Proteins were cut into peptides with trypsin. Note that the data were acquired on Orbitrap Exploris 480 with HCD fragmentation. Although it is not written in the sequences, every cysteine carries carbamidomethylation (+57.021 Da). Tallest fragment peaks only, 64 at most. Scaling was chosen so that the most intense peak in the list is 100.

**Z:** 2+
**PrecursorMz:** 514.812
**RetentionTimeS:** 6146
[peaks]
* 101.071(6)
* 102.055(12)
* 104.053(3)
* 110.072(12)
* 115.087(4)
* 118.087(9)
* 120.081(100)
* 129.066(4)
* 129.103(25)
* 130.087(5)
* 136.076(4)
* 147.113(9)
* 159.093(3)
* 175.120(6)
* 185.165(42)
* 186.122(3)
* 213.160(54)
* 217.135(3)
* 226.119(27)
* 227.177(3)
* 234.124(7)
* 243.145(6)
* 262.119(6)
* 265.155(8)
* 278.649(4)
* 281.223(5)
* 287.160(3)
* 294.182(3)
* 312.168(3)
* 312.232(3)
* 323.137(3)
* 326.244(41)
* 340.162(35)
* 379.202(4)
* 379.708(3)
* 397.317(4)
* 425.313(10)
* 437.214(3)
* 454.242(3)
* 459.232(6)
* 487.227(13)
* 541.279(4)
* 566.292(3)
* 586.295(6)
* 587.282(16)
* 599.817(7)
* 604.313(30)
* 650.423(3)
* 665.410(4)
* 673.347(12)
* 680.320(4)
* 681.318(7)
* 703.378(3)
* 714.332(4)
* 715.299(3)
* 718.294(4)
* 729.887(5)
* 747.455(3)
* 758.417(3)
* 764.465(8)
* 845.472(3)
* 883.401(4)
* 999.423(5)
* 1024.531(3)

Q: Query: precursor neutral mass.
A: 1027.609 Da, obtained as 2 × (m/z − 1.00728).

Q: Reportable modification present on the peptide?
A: No modifications to list.

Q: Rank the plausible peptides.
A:
  VLIVPQNFV (99%)

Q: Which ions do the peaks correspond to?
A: 118.087 y1 +V, 265.155 y2 +F, 379.202 y3 +N, 604.313 y5 +PQ, 703.378 y6 +V, 213.160 b2 +VL, 326.244 b3 +I, 425.313 b4 +V, 650.423 b6 +PQ, 764.465 b7 +N, 587.282 y5-17, 185.165 a2, 397.317 a4, 226.119 int PQ, 227.177 int LI, 234.124 int NF-28, 262.119 int NF, 340.162 int PQN, 487.227 int PQNF, 101.071 Imm-Q, 120.081 Imm-F

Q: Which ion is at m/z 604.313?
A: Peak at m/z 604.313, assigned y5: the last 5 residues (PQNFV), charge 1+.